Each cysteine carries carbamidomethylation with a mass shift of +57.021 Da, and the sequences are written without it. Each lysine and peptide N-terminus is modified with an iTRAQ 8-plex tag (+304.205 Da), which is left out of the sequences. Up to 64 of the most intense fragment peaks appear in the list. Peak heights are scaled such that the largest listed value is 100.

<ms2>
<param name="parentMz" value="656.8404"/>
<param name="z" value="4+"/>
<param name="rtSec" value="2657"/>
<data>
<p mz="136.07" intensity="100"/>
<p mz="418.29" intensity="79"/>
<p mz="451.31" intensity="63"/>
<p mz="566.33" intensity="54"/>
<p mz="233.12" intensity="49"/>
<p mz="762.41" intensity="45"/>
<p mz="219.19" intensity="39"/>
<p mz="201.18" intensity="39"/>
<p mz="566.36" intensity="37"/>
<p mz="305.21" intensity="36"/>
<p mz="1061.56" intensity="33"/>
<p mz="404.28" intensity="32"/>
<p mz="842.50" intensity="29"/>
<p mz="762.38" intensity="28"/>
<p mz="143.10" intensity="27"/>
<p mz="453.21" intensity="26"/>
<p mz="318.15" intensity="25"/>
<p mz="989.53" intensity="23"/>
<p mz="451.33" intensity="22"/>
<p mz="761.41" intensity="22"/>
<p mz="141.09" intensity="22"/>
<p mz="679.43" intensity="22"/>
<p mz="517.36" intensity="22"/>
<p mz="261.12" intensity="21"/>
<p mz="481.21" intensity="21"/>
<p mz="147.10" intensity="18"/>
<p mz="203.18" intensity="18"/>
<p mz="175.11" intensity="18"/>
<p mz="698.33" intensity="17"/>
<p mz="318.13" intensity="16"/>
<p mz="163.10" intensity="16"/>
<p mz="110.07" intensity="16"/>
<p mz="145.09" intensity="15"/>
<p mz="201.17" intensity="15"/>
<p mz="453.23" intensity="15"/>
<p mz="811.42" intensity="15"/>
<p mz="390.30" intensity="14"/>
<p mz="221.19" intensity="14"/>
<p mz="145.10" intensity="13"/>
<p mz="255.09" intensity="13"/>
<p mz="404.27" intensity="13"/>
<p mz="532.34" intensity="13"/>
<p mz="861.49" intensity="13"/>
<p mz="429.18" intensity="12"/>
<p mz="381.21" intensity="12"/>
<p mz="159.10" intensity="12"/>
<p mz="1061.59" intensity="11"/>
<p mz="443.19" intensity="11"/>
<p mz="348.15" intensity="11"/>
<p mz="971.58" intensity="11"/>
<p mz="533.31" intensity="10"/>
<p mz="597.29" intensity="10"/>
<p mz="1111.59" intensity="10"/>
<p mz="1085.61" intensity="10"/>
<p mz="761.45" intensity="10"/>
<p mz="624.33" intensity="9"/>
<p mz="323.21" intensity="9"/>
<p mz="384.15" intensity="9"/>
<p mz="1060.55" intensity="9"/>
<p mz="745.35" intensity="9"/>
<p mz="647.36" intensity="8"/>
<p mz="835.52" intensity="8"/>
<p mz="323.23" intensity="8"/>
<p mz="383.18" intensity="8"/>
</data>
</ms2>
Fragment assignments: 451.31 [y1], 679.43 [y3], 842.50 [y4], 418.29 [b1], 532.34 [b2], 761.41 [b4], 989.53 [b6], 1060.55 [b7], 390.30 [a1]
What it could be:
1. INNDVEAPYGYIEYLDK (uncertain, 60%)
2. INDNVEAPYGYLELYDK (uncertain, 40%)
More than one sequence is compatible with the scan.
Observed mass: 2623.332 Da

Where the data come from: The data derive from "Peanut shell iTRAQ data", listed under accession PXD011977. Derived from Arachis hypogaea. Experimental condition: run type: fraction series; material: shell; extract: high-pH reversed-phase peptide fraction; itraq channels: mixed treatment conditions. Proteolysis was carried out with trypsin. Source instrument: TripleTOF 5600.